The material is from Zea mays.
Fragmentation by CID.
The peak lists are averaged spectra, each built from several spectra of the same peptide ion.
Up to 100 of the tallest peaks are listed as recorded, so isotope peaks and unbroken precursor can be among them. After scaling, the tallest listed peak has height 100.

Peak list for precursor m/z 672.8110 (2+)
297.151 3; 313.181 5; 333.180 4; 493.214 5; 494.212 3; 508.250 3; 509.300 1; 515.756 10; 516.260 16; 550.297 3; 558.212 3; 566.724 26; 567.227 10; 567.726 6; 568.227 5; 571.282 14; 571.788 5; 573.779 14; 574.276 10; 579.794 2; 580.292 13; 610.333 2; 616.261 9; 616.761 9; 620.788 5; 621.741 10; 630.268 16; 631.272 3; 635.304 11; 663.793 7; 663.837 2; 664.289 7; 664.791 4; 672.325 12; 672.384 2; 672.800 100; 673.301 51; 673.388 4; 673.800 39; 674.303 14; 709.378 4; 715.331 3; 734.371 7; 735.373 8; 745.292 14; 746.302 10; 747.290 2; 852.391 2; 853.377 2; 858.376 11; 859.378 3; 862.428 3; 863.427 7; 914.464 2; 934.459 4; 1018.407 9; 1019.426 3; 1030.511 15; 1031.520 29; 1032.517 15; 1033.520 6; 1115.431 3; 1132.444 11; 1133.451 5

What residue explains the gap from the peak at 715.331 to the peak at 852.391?
Observed difference: 137.060. Matching residue: histidine (H). Residue mass: 137.059.

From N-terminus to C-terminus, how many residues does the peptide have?
A total of 11 residues.

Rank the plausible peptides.
LVNC(+57.02)LDHC(+57.02)ASR
Estimated probability: 0.99

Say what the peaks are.
y3 = 333.180, y4 = 493.214, y5 = 630.268, y6 = 745.292, y7 = 858.376, y8 = 1018.407, y9 = 1132.444, y9++ = 566.724, y10++ = 616.261, b6 = 715.331, b7 = 852.391, y9-NH3 = 1115.431, y9-NH3++ = 558.212, precursor-H2O++ = 663.793, precursor++ = 672.800, y4 M+1 = 494.212, y9++ M+1 = 567.227, y9++ M+2 = 567.726, y9++ M+3 = 568.227, y10++ M+1 = 616.761, y5 M+1 = 631.272, precursor-H2O++ M+1 = 664.289, precursor-H2O++ M+2 = 664.791, precursor++ M+1 = 673.301, precursor++ M+2 = 673.800, precursor++ M+3 = 674.303, y6 M+1 = 746.302, y7 M+1 = 859.378, y8 M+1 = 1019.426, y9 M+1 = 1133.451

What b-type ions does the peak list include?
b6 and b7.

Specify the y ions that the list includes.
y3, y4, y5, y6, y7, y8, y9 and y10.